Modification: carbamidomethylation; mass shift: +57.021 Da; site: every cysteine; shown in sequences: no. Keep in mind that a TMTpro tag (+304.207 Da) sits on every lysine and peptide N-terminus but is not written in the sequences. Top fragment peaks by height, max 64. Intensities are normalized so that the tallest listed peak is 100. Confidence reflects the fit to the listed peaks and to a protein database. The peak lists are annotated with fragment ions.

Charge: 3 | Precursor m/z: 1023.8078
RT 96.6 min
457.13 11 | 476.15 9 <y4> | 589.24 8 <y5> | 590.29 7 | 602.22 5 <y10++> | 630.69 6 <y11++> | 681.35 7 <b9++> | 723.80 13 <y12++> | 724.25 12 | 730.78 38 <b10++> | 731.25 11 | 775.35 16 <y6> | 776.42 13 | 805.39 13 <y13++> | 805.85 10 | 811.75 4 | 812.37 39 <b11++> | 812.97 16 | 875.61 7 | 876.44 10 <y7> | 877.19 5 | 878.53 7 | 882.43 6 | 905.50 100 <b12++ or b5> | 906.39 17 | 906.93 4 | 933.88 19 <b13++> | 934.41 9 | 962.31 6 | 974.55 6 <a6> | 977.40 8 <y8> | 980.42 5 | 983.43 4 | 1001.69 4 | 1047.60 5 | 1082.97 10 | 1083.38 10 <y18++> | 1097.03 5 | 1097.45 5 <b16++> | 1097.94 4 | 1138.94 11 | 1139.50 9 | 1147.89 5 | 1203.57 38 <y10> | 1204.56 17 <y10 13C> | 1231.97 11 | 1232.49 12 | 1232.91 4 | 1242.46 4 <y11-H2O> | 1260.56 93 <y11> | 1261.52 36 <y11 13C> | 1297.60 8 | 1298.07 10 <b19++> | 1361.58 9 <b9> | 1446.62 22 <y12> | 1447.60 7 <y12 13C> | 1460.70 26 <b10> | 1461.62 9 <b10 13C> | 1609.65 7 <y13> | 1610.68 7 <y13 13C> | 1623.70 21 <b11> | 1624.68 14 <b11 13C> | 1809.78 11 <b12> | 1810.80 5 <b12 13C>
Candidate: ADVWEPDEDVYWGPETTWLGDER - 0.99
Mods: only the fixed ones
Precursor mass error: +0.5 ppm
Bond coverage: 11 of 22
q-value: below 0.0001
Protein match: Catalase-peroxidase (katG, A0A291Q0V3)
Location: 189-211
Species: Streptomyces formicae
Residues the ladder does not order: A1-E5, P6-D9, P14-E15, G20-R23

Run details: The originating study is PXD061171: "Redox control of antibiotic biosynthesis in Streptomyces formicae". Species: Streptomyces formicae. Experimental condition: material: whole-cell biomass; medium: SFM agar; time: 5 days growth. Digestion protease: trypsin. The spectra come from Orbitrap Eclipse, and fragmentation was by CID. Fragment tolerance: 0.5 m/z.